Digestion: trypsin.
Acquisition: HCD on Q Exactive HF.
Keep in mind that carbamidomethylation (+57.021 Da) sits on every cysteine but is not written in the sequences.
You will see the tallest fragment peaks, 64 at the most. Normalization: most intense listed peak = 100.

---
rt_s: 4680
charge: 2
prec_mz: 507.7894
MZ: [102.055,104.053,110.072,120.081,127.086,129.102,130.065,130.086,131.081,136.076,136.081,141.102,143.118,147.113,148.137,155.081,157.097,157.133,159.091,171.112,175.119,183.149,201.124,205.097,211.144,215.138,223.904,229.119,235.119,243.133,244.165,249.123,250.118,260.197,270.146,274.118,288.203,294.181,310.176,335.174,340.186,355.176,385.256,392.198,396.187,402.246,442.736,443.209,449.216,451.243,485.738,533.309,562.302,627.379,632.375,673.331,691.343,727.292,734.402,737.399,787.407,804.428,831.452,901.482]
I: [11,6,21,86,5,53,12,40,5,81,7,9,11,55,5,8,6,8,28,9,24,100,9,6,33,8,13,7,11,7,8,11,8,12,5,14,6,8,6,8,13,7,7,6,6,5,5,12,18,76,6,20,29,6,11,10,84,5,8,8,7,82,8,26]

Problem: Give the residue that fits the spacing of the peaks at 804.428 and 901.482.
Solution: The step is 97.054; proline (P) has residue mass 97.053 and matches it.

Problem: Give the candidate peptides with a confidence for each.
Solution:
1. LPIEINGMK | highly likely

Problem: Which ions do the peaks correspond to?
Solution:
102.06  immonium E
104.05  immonium M
129.10  y1-H2O
130.09  y1-NH3
147.11  y1
183.15  a2
211.14  b2
215.14  internal-IE-CO
243.13  internal-IE
335.17  y3
340.19  internal-PIE
449.22  y4
451.24  y8²⁺
562.30  y5
673.33  y6-H2O
691.34  y6
787.41  y7-NH3
804.43  y7
901.48  y8

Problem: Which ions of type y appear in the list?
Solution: y1, y3, y4, y5, y6, y7 and y8.

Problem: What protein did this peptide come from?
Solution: Cytochrome c biogenesis protein CCS1, chloroplastic (CCS1, Q9XIA4, Arabidopsis thaliana), residues 447 to 455 (other genes whose proteins hold it: 3).